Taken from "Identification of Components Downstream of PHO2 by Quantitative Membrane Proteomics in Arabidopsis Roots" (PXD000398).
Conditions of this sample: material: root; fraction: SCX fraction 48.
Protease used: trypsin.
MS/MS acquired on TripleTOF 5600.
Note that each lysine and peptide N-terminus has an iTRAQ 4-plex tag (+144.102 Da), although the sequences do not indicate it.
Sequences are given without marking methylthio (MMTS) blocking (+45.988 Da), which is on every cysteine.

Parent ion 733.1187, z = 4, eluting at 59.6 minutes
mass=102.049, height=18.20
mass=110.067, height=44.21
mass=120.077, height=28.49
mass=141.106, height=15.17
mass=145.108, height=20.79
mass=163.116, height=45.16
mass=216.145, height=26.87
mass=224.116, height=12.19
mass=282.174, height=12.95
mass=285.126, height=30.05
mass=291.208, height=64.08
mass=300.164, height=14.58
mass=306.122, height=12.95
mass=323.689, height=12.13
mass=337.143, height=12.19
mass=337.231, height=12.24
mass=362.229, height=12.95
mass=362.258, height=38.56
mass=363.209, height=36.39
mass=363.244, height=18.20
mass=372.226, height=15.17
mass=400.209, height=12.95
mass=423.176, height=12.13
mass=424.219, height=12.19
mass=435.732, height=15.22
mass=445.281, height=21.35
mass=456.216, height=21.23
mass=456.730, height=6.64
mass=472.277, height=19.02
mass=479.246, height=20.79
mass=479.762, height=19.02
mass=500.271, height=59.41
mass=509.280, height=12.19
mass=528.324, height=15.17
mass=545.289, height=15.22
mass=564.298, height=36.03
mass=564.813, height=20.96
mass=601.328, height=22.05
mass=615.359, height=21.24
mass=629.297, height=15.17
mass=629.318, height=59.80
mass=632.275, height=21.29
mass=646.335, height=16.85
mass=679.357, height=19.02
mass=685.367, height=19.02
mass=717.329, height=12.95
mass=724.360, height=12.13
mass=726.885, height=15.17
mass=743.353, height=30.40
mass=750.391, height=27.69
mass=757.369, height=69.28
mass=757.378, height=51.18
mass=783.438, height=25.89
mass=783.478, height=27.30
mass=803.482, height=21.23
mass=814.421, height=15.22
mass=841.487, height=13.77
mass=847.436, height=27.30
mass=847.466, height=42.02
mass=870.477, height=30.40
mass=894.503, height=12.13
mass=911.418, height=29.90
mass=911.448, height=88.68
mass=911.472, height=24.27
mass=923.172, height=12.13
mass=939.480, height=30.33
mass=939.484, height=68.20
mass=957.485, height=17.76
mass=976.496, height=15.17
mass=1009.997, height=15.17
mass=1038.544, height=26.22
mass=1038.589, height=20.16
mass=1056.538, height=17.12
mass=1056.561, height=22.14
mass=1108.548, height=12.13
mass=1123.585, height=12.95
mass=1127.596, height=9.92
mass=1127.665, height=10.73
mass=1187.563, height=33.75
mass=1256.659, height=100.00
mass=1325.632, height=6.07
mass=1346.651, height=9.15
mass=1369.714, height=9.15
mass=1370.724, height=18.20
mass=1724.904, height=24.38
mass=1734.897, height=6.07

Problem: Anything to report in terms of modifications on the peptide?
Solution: Yes, modified as follows: oxidation on M21 and oxidation on M22.

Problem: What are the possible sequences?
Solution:
1. AFHEQLSVAEITNSAFEPASM[+15.9949]M[+15.9949]AK (prob. 0.99)

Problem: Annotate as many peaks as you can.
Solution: 145.108 = whole tag, 216.145 = b1, 362.258 = y2, 363.209 = b2, 435.732 = b6++, 472.277 = a3, 479.246 = b7++, 500.271 = b3, 509.280 = y3, 564.298 = b9++, 629.318 = b4, 679.357 = y5-CH4SO, 685.367 = b11++, 726.885 = b12-H2O++, 743.353 = y5, 750.391 = y6-CH4SO, 757.378 = b5, 911.448 = y7, 939.480 = b7-H2O, 957.485 = b7, 1009.997 = b17++, 1038.544 = b8-H2O, 1056.561 = b8, 1127.596 = b9, 1187.563 = y9, 1256.659 = b10, 1369.714 = b11, 1724.904 = b15-H2O

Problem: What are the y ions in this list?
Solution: y2, y3, y5, y7 and y9.

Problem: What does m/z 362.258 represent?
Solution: m/z 362.258 = y2; the last 2 residues (AK), charge 1+.

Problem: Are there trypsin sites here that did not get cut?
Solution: None present.